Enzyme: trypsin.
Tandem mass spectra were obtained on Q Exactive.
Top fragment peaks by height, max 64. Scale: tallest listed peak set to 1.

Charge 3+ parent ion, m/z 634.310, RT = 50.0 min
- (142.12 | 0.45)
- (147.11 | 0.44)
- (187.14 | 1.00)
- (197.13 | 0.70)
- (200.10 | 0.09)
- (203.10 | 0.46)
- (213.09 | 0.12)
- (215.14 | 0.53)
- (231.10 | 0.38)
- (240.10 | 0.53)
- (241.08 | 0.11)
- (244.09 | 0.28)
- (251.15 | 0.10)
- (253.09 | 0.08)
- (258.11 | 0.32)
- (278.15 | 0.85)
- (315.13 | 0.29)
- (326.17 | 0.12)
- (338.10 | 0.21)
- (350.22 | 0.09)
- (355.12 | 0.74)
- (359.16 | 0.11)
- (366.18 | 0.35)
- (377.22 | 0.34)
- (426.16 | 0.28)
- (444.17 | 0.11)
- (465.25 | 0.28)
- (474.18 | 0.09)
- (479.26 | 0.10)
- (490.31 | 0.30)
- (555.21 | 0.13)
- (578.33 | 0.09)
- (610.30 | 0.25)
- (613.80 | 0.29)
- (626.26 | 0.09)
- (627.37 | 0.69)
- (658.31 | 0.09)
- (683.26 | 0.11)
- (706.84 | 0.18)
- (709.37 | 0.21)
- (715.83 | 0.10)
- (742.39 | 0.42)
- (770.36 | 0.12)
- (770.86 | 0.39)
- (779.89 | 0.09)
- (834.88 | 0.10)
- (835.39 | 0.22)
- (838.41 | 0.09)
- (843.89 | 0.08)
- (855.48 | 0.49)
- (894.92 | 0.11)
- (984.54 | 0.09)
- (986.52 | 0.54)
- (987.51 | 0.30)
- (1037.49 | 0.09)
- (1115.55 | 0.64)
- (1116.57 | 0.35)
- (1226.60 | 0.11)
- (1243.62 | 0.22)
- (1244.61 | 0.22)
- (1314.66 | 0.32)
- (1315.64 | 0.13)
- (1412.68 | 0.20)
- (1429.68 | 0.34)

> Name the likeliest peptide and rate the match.
- ITEQDAQEMIDHLVMK	99%

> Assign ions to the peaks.
y1 147.11, a2 187.14, b2-18 197.13, int. AQ 200.10, int. TE-28 203.10, int. TE-18 213.09, b2 215.14, int. TE 231.10, int. EQ-18 240.10, int. QD 244.09, int. HL 251.15, int. DH 253.09, int. EQ 258.11, y2 278.15, int. QDA 315.13, b3-18 326.17, int. HLV 350.22, int. TEQ 359.16, int. IDH 366.18, y3 377.22, int. EQDA 444.17, int. DHLV 465.25, int. TEQD 474.18, int. IDHL 479.26, y4 490.31, y10-17^2+ 613.80, y5 627.37, b6 658.31, y12-17^2+ 706.84, y6 742.39, y13-18^2+ 770.36, y13-17^2+ 770.86, y14-18^2+ 834.88, y14-17^2+ 835.39, y14^2+ 843.89, y7 855.48, y8 986.52, y9 1115.55, y10-17 1226.60, y10 1243.62, y11 1314.66, y12 1429.68

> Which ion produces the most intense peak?
At m/z 187.14: a2, corresponding to the first 2 residues (IT), charge 1+, minus CO.

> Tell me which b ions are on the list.
b2 and b6.

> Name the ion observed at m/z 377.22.
m/z 377.22 is assigned as y3, that is, the last 3 residues (VMK), charge 1+.

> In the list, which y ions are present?
y1, y2, y3, y4, y5, y6, y7, y8, y9, y10, y11, y12 and y14.